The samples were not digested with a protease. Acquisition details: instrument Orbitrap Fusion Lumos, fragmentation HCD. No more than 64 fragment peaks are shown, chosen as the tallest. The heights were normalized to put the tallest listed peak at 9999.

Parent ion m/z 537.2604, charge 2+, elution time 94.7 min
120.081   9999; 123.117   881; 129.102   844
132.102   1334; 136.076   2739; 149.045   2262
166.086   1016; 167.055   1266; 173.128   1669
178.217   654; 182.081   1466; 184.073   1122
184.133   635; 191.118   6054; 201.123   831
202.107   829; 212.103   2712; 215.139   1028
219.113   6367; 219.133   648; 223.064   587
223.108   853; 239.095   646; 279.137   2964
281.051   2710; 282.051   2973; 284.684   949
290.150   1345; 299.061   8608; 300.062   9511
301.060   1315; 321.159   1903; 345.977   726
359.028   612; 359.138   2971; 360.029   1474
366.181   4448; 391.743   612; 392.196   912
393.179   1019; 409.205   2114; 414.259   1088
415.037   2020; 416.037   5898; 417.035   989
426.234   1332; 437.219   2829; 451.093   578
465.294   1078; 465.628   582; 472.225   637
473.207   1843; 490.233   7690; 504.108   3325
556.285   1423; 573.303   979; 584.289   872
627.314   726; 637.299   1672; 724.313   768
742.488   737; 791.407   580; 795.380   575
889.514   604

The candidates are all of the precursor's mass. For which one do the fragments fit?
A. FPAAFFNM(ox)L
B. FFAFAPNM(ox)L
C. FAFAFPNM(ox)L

C, peptide FAFAFPNM(ox)L. Matches among the b and y ions: 4 for A, 7 for B and 10 for C.

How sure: high, 99%
Peaks accounted for: 120.08 = immonium F; 132.10 = y1; 191.12 = a2; 215.14 = y2-CH4SO; 219.11 = b2; 279.14 = y2; 290.15 = internal-AFA; 359.14 = internal-PNM(ox); 366.18 = b3; 393.18 = y3; 426.23 = y4-CH4SO; 437.22 = b4; 472.23 = y4-H2O; 473.21 = y4-NH3; 490.23 = y4; 573.30 = y5-CH4SO; 584.29 = b5; 637.30 = y5; 791.41 = y7-CH4SO; 795.38 = b7